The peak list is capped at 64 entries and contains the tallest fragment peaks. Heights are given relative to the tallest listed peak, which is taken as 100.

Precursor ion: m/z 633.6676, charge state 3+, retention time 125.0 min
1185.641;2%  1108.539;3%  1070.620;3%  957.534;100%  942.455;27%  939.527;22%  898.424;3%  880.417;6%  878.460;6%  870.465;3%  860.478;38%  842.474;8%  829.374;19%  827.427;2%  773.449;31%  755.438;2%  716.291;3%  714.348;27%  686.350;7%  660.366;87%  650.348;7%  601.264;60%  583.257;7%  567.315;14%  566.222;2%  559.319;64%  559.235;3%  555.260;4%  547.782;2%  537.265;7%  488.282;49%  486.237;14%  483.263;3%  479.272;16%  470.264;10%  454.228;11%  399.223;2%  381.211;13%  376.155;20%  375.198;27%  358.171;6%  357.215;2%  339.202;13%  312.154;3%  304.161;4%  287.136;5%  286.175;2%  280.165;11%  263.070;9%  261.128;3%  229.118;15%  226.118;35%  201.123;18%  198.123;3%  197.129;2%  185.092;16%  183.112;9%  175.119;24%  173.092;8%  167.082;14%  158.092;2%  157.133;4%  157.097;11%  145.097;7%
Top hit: LDPQLM(ox)DLPSLTALAER
Chance of being right: 0.99
Modified residues: oxidation on M6; Formula: C82H139N21O28S; Calculated mass: 1897.9819 Da; Precursor error: -0.5 ppm; Matched intensity: 91%; Measured neutral mass: 1897.981 Da; Order not shown by the fragments: L1-D2, P3-Q4
Fragment annotation:
- 145.097: int. TA-CO
- 157.097: int. PS-CO
- 158.092: y(1)-NH3
- 167.082: int. PS-H2O
- 173.092: int. TA
- 175.119: y(1)
- 185.092: int. PS
- 198.123: int. PQ-CO
- 201.123: a(2)
- 226.118: int. PQ
- 229.118: b(2)
- 261.128: int. LM(ox)
- 263.070: int. M(ox)D
- 280.165: y(5)²⁺
- 286.175: int. LTA
- 287.136: y(2)-NH3
- 304.161: y(2)
- 339.202: int. PQL
- 357.215: int. TALA
- 358.171: y(3)-NH3
- 375.198: y(3)
- 376.155: int. LM(ox)D
- 399.223: int. PSLT
- 454.228: b(4)
- 479.272: y(9)²⁺
- 486.237: int. PQLM(ox)
- 488.282: y(4)
- 559.319: y(5)
- 567.315: b(5)
- 601.264: int. PQLM(ox)D
- 650.348: b(6)-CH4SO
- 660.366: y(6)
- 686.350: a(6)
- 714.348: b(6)
- 755.438: y(7)-H2O
- 773.449: y(7)
- 827.427: y(15)-NH3²⁺
- 829.374: b(7)
- 842.474: y(8)-H2O
- 860.478: y(8)
- 878.460: b(8)-CH4SO
- 939.527: y(9)-H2O
- 942.455: b(8)
- 957.534: y(9)
- 1070.620: y(10)
- 1108.539: b(10)-H2O
- 1185.641: y(11)

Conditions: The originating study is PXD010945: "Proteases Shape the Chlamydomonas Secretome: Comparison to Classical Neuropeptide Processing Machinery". Organism: Chlamydomonas reinhardtii. Sample details: material: soluble secretome of mating gametes; extract: SDS-PAGE gel slice, tryptic digest. Digestion protease: trypsin. MS used: Orbitrap Fusion.